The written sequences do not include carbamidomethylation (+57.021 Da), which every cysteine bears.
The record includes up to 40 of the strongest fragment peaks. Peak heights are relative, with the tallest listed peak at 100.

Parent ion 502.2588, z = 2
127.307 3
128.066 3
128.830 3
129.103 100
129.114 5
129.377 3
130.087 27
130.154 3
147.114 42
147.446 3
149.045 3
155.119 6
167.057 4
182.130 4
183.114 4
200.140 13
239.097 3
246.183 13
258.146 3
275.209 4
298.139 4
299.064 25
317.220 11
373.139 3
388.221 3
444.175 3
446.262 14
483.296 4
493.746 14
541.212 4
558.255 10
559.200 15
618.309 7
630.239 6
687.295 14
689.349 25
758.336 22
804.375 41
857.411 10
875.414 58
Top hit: KADAGDEAVK
Posterior probability: 99%
Precursor mass error: +4.8 ppm
Precursor neutral mass: 1002.503 Da
Annotated peaks:
127.307 3 unknown
128.066 3 unknown
128.830 3 unknown
129.103 100 y1-H2O
129.114 5 unknown
129.377 3 unknown
130.087 27 y1-NH3
130.154 3 unknown
147.114 42 y1
147.446 3 unknown
149.045 3 unknown
155.119 6 unknown
167.057 4 unknown
182.130 4 b2-H2O
183.114 4 b2-NH3
200.140 13 b2
239.097 3 unknown
246.183 13 y2
258.146 3 unknown
275.209 4 unknown
298.139 4 b3-NH3
299.064 25 unknown
317.220 11 y3
373.139 3 int(AGDE)
388.221 3 unknown
444.175 3 unknown
446.262 14 y4
483.296 4 unknown
493.746 14 precursor-NH3^2
541.212 4 unknown
558.255 10 b6
559.200 15 unknown
618.309 7 y6
630.239 6 unknown
687.295 14 b7
689.349 25 y7
758.336 22 b8
804.375 41 y8
857.411 10 b9
875.414 58 y9

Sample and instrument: Material from Arabidopsis thaliana was analysed. Recorded for this sample: strain: Col-0; genotype: wild type; material: seedlings (cotyledons); treatment: lincomycin; time: 6 days after sowing; extract: soluble protein fraction. Proteolysis: trypsin. Instrument for these spectra: Q Exactive.